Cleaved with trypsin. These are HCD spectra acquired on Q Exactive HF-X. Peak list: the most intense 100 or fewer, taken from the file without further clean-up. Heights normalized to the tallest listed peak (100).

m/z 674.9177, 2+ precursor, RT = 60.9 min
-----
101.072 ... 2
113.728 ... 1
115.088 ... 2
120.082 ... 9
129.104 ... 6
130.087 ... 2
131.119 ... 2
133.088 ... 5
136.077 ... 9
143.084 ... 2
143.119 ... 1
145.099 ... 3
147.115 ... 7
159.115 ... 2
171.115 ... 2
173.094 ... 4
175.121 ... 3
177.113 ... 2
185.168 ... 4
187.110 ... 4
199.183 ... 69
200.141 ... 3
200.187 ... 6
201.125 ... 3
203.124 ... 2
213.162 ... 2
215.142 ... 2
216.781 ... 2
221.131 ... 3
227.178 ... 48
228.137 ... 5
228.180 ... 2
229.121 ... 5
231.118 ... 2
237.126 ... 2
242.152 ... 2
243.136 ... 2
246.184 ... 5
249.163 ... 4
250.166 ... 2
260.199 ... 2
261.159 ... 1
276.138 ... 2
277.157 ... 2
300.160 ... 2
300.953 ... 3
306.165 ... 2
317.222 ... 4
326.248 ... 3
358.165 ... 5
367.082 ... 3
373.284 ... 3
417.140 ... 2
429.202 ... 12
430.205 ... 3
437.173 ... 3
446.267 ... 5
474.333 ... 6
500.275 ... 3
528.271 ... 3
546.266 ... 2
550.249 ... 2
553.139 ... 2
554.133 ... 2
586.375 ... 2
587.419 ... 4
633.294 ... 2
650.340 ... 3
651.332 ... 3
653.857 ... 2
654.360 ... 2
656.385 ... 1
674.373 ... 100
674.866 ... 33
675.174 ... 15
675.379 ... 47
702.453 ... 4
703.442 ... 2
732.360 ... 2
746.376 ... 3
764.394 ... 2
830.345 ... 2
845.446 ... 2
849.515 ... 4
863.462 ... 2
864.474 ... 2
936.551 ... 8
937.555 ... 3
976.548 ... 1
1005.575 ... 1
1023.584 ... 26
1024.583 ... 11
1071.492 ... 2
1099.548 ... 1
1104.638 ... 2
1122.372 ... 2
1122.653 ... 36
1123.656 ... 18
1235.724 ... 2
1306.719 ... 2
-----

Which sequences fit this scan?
{"IIVSSFDITLLK": "99%"}

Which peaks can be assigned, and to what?
y1+ 147.115 | y2+ 260.199 | y3+ 373.284 | y4+ 474.333 | y5+ 587.419 | y6+ 702.453 | y7+ 849.515 | y8+ 936.551 | y9+ 1023.584 | y10+ 1122.653 | b2+ 227.178 | b3+ 326.248 | b9+ 976.548 | y1-H2O+ 129.104 | y1-NH3+ 130.087 | y9-H2O+ 1005.575 | y10-H2O+ 1104.638 | a2+ 199.183 | int VS-CO 159.115 | int IV-CO 185.168 | int VS 187.110 | int DI-CO 201.125 | int IV 213.162 | int IT 215.142 | int DI 229.121 | int SSFD 437.173 | imm. F 120.082 | a2+ isotope 200.187 | b2+ isotope 228.180 | y8+ isotope 937.555 | y9+ isotope 1024.583 | y10+ isotope 1123.656